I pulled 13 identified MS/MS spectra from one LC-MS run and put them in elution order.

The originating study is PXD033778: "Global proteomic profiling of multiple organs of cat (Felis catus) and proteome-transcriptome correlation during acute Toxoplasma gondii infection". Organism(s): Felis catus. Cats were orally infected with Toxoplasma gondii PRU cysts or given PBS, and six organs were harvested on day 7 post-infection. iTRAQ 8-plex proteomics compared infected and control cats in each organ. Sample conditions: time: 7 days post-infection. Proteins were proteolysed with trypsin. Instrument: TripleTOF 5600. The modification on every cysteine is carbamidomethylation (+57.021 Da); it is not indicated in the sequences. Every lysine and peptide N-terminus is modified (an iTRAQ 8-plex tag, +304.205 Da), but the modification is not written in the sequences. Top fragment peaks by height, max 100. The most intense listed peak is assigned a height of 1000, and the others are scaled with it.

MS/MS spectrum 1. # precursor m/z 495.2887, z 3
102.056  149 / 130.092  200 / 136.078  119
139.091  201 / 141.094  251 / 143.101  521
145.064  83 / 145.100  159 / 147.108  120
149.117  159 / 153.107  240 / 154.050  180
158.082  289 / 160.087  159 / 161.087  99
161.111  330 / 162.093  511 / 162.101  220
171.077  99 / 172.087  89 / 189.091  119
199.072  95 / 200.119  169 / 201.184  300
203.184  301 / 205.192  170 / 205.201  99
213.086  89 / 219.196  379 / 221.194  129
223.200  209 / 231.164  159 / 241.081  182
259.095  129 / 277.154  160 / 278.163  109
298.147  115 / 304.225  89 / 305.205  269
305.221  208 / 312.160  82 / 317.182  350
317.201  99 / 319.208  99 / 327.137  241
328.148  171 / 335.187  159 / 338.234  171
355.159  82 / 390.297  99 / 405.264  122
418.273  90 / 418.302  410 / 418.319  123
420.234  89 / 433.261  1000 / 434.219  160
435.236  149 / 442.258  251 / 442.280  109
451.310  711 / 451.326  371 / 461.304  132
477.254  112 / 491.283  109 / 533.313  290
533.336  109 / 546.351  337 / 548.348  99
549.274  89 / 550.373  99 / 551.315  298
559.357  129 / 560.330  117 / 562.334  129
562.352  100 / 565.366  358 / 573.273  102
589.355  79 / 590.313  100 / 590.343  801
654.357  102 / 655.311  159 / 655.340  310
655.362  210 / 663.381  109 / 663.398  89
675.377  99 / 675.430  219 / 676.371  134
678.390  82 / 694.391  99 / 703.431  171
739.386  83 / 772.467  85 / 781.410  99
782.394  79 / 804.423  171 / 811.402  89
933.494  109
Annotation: 451.326 is y1 +K, 565.366 is y2 +N, 694.391 is y3 +E, 420.234 is b1 +D, 477.254 is b2 +G, 590.343 is b3 +I, 562.352 is a3, 102.056 is immonium E
Peptide call: DGISIENK
Posterior probability: 0.90
Intensity explained: 11%
Organism: Felis catus

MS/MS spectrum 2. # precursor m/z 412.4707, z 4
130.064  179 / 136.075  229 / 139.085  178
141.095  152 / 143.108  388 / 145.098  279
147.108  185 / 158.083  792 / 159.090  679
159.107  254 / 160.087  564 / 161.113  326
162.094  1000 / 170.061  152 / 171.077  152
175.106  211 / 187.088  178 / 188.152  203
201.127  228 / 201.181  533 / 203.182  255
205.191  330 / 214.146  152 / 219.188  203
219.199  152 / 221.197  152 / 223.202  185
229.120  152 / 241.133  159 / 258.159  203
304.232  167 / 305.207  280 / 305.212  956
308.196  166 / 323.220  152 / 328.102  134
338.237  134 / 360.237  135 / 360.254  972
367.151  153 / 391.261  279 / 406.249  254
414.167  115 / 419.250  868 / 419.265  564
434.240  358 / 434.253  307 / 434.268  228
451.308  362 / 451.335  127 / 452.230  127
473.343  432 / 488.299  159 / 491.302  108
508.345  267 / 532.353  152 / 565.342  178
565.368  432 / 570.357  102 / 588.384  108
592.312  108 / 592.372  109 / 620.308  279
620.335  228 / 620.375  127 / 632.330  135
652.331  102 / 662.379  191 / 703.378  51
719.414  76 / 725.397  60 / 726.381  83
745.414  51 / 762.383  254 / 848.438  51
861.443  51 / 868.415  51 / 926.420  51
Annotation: 508.345 is y2 +GK, 565.368 is y3 +G, 434.253 is b1 +E, 620.335 is b2 +W, 719.414 is b3 +V, 848.438 is b4 +E, 159.090 is immonium W, 305.212 is cleaved tag
Peptide call: EWVESM[Oxidation]GGK
Posterior probability: 0.90
Intensity explained: 15%
Organism: Felis catus

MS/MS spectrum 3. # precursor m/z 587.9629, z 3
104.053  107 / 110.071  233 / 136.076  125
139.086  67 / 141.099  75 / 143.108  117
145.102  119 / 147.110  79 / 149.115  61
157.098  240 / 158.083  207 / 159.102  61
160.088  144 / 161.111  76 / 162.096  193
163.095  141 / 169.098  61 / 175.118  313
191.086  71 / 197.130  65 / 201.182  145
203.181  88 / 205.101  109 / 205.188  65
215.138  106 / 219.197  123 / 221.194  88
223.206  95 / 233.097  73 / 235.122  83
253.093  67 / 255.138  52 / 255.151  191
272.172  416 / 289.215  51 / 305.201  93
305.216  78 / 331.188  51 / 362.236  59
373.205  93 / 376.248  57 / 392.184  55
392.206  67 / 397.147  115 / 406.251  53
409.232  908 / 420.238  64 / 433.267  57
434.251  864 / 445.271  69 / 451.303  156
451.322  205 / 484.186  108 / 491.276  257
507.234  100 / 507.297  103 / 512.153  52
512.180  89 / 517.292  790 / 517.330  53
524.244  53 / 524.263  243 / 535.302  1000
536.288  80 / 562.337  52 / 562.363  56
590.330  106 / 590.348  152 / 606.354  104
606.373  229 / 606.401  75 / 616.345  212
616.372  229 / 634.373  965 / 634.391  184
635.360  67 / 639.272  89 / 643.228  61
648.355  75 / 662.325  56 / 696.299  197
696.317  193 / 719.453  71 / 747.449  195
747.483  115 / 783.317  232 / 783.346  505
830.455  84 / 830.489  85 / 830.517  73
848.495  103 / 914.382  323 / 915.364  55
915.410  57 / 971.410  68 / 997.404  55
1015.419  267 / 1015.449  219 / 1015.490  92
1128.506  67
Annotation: 175.118 is y1 +R, 272.172 is y2 +P, 409.232 is y3 +H, 524.263 is y4 +D, 639.272 is y5 +D, 696.299 is y6 +G, 783.346 is y7 +S, 914.382 is y8 +M, 1015.419 is y9 +T, 1128.506 is y10 +I, 434.251 is b1 +E, 535.302 is b2 +T, 634.373 is b3 +V, 747.449 is b4 +I, 848.495 is b5 +T, 392.206 is y3-NH3, 507.234 is y4-NH3, 997.404 is y9-H2O, 517.292 is b2-H2O, 616.372 is b3-H2O, 830.489 is b5-H2O, 606.373 is a3, 719.453 is a4, 197.130 is int(IT-H2O), 205.101 is int(TM-CO), 215.138 is int(IT), 233.097 is int(TM), 253.093 is int(DH), 104.053 is immonium M, 110.071 is immonium H
Peptide call: ETVITMSGDDHPR
Posterior probability: 0.99
Intensity explained: 55%
Organism: Felis catus

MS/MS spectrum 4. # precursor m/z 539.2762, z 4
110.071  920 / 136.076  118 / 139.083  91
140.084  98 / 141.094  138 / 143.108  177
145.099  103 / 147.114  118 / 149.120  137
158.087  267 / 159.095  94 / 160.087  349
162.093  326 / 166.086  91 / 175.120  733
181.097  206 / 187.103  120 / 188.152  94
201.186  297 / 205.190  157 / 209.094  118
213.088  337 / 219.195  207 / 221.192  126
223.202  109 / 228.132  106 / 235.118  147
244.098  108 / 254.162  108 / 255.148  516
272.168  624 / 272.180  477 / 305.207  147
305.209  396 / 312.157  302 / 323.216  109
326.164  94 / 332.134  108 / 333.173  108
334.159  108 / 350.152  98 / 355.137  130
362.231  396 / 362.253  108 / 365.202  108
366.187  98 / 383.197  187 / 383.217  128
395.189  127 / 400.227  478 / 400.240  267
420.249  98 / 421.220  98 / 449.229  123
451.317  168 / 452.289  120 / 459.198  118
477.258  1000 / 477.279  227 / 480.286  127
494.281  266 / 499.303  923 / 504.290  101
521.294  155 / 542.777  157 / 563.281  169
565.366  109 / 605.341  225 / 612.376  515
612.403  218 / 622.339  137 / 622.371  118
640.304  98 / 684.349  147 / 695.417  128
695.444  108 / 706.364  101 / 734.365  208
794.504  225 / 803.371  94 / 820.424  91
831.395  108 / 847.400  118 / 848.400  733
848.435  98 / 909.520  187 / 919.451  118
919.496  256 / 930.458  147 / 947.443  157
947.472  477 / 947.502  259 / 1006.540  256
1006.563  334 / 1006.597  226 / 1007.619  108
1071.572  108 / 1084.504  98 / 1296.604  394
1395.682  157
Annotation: 175.120 is y1 +R, 272.168 is y2 +P, 400.227 is y3 +Q, 499.303 is y4 +V, 612.376 is y5 +L, 362.231 is b1 +G, 477.258 is b2 +D, 734.365 is b4 +QE, 848.400 is b5 +N, 947.472 is b6 +V, 542.777 is b7++ +H, 1296.604 is b9 +PD, 1395.682 is b10 +V, 254.162 is y2-H2O, 255.148 is y2-NH3, 383.197 is y3-NH3, 695.417 is y6-CH4SO, 1006.563 is y9-CH4SO, 831.395 is b5-NH3, 930.458 is b6-NH3, 640.304 is b9-NH3++, 706.364 is a4, 213.088 is int(PD), 228.132 is int(VQ), 235.118 is int(HP), 110.071 is immonium H, 305.209 is cleaved tag
Peptide call: GDQENVHPDVM[Oxidation]LVQPR
Posterior probability: 0.99
Intensity explained: 48%
Organism: Felis catus

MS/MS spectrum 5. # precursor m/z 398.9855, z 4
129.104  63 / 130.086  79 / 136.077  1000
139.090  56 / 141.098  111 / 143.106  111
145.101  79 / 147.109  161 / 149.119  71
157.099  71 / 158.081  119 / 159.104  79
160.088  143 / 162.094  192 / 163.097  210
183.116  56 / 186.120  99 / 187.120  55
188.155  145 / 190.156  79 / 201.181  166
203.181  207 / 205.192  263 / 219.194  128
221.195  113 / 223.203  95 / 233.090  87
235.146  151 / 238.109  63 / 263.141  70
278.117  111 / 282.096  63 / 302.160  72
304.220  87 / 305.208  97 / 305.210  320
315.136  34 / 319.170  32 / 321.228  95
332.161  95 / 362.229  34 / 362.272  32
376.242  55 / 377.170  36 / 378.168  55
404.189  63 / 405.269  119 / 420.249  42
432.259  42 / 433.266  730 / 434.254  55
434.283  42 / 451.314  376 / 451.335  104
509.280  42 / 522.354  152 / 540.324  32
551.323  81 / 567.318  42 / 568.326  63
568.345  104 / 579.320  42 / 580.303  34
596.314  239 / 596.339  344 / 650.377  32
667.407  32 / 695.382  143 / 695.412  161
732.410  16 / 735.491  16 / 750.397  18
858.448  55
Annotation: 451.314 is y1 +K, 522.354 is y2 +A, 433.266 is b1 +Q, 596.339 is b2 +Y, 695.412 is b3 +V, 434.283 is y1-NH3, 405.269 is a1, 568.345 is a2, 667.407 is a3, 136.077 is immonium Y, 305.210 is cleaved tag
Peptide call: QYVYNVAK
Posterior probability: 0.95
Intensity explained: 39%
Organism: Felis catus

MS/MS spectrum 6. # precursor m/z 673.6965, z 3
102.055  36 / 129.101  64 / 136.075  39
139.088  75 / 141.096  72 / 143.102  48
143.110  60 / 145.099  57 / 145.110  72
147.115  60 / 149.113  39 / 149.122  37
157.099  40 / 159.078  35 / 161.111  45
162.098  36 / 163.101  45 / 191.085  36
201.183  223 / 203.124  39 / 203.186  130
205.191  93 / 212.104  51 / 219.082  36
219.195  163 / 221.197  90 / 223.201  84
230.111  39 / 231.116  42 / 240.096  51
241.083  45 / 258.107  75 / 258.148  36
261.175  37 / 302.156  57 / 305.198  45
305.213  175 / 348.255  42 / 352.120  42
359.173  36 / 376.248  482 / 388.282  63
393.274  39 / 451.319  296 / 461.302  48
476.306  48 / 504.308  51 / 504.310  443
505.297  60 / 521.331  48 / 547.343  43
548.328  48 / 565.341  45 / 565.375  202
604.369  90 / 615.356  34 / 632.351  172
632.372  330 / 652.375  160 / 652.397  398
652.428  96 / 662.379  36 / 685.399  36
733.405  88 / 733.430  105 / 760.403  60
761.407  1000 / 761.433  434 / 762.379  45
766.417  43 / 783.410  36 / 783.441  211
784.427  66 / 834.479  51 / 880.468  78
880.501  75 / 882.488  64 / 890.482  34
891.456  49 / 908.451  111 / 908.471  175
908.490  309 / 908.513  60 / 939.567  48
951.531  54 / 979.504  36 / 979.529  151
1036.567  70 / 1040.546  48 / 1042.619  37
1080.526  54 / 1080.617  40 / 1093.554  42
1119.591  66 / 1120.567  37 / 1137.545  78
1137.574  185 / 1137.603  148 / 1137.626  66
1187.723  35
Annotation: 451.319 is y1 +K, 652.397 is y3 +SN, 783.441 is y4 +M, 882.488 is y5 +V, 376.248 is b1 +A, 504.308 is b2 +Q, 632.372 is b3 +Q, 761.407 is b4 +E, 908.471 is b5 +F, 979.504 is b6 +A, 1137.574 is b8 +TG, 548.328 is y2-NH3, 766.417 is y4-NH3, 890.482 is b5-H2O, 891.456 is b5-NH3, 1119.591 is b8-H2O, 1120.567 is b8-NH3, 348.255 is a1, 476.306 is a2, 604.369 is a3, 212.104 is int(ATG-H2O), 230.111 is int(ATG), 102.055 is immonium E, 305.213 is cleaved tag
Peptide call: AQQEFATGVMSNK
Posterior probability: 0.99
Intensity explained: 40%
Organism: Felis catus

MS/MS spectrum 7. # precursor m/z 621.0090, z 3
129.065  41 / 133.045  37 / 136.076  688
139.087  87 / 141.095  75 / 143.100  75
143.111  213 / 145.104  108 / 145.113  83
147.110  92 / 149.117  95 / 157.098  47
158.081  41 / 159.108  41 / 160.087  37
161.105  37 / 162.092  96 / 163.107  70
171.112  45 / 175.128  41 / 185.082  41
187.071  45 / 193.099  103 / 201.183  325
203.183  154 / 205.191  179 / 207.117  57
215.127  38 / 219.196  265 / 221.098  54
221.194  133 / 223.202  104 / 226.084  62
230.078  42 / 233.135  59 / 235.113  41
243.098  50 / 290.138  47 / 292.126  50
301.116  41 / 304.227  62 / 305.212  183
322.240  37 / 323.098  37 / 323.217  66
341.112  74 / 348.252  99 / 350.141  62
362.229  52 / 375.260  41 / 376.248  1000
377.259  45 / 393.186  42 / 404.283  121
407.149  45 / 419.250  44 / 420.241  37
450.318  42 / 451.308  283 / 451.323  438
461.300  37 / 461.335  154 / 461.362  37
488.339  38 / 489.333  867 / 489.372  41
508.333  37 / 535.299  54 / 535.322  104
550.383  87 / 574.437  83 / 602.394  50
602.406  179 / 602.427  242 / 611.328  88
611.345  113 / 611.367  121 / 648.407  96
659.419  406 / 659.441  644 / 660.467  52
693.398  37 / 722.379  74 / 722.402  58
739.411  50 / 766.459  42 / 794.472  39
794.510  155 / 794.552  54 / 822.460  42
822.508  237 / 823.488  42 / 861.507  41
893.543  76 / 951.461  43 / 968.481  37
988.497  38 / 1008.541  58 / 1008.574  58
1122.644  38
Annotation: 451.323 is y1 +K, 611.345 is y2 +C, 739.411 is y3 +Q, 968.481 is y5 +DN, 376.248 is b1 +A, 489.333 is b2 +L, 602.427 is b3 +L, 659.441 is b4 +G, 822.508 is b5 +Y, 893.543 is b6 +A, 1008.574 is b7 +D, 722.379 is y3-NH3, 951.461 is y5-NH3, 348.252 is a1, 461.335 is a2, 794.510 is a5, 171.112 is int(LG), 187.071 is int(AD), 230.078 is int(DN), 301.116 is int(ADN), 136.076 is immonium Y, 305.212 is cleaved tag
Peptide call: ALLGYADNQCK
Posterior probability: 0.99
Intensity explained: 46%
Organism: Felis catus

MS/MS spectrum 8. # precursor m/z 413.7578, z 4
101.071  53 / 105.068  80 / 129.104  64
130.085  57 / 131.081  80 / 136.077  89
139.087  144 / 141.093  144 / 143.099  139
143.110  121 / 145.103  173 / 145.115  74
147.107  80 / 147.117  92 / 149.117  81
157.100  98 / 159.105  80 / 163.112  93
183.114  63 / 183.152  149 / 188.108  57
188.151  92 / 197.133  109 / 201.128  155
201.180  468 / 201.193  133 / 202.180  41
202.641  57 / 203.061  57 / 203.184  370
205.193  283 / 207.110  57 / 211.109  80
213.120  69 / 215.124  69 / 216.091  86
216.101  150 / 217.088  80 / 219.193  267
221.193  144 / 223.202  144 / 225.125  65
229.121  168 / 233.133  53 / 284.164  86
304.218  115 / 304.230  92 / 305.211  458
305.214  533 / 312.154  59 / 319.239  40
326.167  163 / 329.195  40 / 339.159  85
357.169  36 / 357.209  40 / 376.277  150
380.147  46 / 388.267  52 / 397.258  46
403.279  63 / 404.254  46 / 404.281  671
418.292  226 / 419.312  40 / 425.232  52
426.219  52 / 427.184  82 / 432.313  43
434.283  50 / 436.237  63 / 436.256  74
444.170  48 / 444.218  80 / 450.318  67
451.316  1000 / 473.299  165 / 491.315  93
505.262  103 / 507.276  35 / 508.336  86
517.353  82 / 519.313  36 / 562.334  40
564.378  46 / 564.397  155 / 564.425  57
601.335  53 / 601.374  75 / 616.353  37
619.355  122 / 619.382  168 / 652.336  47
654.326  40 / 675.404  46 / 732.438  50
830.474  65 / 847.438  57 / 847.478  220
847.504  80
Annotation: 451.316 is y1 +K, 564.397 is y2 +I, 403.279 is y4++ +IQ, 404.281 is b1 +V, 491.315 is b2 +S, 619.382 is b3 +Q, 847.478 is b5 +LD, 508.336 is y6-H2O++, 616.353 is y8-NH3++, 473.299 is b2-H2O, 101.071 is immonium Q, 305.211 is cleaved tag
Peptide call: VSQLDIQIK
Posterior probability: 0.99
Intensity explained: 27%
Organism: Felis catus

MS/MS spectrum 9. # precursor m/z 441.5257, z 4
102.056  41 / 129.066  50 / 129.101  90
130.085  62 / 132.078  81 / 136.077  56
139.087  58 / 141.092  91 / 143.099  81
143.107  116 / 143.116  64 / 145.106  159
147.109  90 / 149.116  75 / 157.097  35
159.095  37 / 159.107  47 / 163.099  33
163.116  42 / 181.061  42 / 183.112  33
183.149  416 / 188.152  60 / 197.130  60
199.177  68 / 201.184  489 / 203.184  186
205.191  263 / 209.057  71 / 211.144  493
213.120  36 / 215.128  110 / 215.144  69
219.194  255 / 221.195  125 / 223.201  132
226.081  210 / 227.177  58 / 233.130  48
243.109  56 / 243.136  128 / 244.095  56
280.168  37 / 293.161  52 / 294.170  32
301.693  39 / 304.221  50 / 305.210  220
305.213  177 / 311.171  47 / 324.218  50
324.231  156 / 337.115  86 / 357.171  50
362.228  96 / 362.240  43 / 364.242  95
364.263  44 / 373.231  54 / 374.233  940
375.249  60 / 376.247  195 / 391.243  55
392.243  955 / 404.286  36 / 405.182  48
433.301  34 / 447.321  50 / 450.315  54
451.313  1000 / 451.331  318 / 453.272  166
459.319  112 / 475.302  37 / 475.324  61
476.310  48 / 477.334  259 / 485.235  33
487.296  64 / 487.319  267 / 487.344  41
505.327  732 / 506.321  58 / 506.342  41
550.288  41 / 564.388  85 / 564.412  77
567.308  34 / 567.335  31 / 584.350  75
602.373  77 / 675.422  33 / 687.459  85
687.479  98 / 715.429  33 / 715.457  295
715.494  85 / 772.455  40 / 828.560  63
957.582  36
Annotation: 451.313 is y1 +K, 564.412 is y2 +I, 392.243 is b1 +S, 505.327 is b2 +L, 602.373 is b3 +P, 715.457 is b4 +L, 828.560 is b5 +L, 957.582 is b6 +E, 433.301 is y1-H2O, 675.422 is y3-NH3, 487.319 is b2-H2O, 364.242 is a1, 477.334 is a2, 485.235 is int(LENQ), 567.308 is int(PLLEN), 305.210 is cleaved tag
Peptide call: SLPLLENQIK
Posterior probability: 0.99
Intensity explained: 33%
Organism: Felis catus

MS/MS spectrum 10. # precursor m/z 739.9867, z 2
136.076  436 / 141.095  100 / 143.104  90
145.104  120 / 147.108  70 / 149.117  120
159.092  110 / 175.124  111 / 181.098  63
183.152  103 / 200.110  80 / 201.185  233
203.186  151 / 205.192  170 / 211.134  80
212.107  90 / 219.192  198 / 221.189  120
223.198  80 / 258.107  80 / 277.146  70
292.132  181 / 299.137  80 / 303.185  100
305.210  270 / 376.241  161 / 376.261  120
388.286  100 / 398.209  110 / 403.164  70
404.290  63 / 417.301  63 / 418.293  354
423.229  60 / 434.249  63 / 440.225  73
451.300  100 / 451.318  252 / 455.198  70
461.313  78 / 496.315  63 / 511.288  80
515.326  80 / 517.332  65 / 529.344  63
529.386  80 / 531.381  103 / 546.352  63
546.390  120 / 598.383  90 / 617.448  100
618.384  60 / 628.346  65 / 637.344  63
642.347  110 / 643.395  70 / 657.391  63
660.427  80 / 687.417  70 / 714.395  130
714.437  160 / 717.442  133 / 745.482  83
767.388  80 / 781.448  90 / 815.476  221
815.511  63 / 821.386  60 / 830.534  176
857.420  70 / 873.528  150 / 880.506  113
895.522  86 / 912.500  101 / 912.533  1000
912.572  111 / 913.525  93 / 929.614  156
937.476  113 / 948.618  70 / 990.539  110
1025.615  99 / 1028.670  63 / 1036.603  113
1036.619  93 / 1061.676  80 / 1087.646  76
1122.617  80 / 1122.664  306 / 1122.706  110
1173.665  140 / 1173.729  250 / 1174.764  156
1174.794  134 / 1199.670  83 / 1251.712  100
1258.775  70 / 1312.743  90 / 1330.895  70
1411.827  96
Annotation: 451.318 is y1 +K, 948.618 is y6, 1061.676 is y7 +I, 418.293 is b1 +L, 531.381 is b2 +I, 660.427 is b3 +E, 717.442 is b4 +G, 830.534 is b5 +L, 929.614 is b6 +V, 1028.670 is b7 +V
Peptide call: LIEGLVVK
Posterior probability: 0.90
Intensity explained: 12%
Organism: Felis catus

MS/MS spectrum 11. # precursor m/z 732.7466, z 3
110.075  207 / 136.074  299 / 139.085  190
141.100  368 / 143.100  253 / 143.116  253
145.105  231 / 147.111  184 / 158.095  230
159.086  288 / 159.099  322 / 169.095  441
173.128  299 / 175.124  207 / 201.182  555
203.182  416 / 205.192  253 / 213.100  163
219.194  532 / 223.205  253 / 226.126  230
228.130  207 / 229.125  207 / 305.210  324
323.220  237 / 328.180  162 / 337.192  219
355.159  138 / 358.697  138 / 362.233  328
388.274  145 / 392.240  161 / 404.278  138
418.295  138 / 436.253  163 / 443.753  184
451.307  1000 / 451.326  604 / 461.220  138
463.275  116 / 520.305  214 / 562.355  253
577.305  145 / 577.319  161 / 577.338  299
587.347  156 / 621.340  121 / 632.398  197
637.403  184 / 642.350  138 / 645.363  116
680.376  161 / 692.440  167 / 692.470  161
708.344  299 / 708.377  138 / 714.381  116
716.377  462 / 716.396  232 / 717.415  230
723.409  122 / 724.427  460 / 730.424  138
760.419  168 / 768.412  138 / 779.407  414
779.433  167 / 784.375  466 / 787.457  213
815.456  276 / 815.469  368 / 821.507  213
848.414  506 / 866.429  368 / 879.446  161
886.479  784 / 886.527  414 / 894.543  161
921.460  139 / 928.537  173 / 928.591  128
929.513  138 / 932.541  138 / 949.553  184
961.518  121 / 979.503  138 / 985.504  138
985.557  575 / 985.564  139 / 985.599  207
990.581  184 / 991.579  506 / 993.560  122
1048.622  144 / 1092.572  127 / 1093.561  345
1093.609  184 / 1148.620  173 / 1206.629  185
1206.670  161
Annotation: 451.326 is y1 +K, 692.470 is y3 +LQ, 821.507 is y4 +E, 949.553 is y5 +Q, 1048.622 is y6 +V, 362.233 is b1 +G, 587.347 is b3 +PQ, 716.396 is b4 +E, 815.456 is b5 +V, 886.479 is b6 +A, 985.564 is b7 +V, 1148.620 is b8 +Y, 562.355 is y2-NH3, 932.541 is y5-NH3, 787.457 is a5, 136.074 is immonium Y
Peptide call: GPQEVAVYVQELQK
Posterior probability: 0.99
Intensity explained: 17%
Organism: Felis catus

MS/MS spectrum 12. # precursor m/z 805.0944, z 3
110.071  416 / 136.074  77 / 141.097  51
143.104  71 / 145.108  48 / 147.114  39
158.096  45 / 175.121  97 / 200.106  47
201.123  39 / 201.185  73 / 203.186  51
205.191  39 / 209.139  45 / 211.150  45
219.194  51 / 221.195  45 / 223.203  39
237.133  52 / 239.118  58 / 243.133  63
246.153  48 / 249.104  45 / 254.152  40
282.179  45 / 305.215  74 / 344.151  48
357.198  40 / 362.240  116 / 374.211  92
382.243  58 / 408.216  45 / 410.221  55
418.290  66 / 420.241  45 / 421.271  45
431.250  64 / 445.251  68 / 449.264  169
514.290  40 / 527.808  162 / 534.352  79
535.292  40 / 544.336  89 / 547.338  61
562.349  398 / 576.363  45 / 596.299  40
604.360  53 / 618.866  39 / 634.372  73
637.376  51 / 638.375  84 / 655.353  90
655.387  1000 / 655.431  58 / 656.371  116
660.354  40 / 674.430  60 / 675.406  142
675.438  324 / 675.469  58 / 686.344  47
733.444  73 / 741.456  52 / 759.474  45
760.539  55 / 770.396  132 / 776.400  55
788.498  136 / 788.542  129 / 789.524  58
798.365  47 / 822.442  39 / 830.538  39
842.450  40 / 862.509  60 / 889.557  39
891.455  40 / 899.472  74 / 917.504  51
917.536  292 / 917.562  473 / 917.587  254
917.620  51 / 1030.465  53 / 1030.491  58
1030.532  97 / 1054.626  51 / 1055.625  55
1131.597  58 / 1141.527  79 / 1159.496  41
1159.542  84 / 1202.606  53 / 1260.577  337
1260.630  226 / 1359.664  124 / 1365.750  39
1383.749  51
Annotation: 175.121 is y1 +R, 246.153 is y2 +A, 374.211 is y4 +GA, 445.251 is y5 +A, 655.387 is y7 +PL, 899.472 is y9 +ED, 1030.491 is y10 +M, 1159.542 is y11 +E, 1260.577 is y12 +T, 1359.664 is y13 +V, 362.240 is b1 +G, 449.264 is b2 +S, 562.349 is b3 +I, 675.438 is b4 +L, 917.562 is b6 +LE, 1054.626 is b7 +H, 527.808 is b7++, 822.442 is b12++, 1141.527 is y11-H2O, 431.250 is b2-H2O, 544.336 is b3-H2O, 618.866 is b9-H2O++, 1365.750 is b10-H2O, 421.271 is a2, 534.352 is a3, 201.123 is int(SI), 209.139 is int(HV-CO), 237.133 is int(HV), 243.133 is int(LE), 282.179 is int(PLA), 110.071 is immonium H, 305.215 is cleaved tag, 1055.625 is b7 M+1
Peptide call: GSILLEHVTEMEDPLAGAAR
Posterior probability: 0.99
Intensity explained: 52%
Organism: Felis catus

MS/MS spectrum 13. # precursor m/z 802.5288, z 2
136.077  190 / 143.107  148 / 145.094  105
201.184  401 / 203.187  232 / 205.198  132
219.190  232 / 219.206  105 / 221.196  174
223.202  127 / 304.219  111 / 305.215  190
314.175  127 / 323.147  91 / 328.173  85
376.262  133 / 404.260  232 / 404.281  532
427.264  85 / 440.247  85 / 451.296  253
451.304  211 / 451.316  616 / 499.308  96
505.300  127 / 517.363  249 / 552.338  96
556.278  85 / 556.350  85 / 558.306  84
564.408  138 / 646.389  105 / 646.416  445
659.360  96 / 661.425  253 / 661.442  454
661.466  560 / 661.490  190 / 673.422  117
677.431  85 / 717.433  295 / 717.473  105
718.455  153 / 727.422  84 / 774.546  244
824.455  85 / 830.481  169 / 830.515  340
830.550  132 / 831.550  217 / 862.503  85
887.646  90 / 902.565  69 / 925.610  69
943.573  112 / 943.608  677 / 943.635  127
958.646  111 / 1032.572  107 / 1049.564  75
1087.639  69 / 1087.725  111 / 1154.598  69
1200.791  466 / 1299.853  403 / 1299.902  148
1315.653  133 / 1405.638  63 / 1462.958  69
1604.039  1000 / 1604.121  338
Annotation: 451.316 is y1 +K, 564.408 is y2 +L, 661.466 is y3 +P, 774.546 is y4 +L, 958.646 is y6 +AL, 1200.791 is y8 +LE, 404.281 is b1 +V, 517.363 is b2 +L, 646.416 is b3 +E, 717.433 is b4 +A, 830.515 is b5 +L, 943.608 is b6 +L, 925.610 is b6-H2O, 305.215 is cleaved tag
Peptide call: VLEALLPLK
Posterior probability: 0.99
Intensity explained: 35%
Organism: Felis catus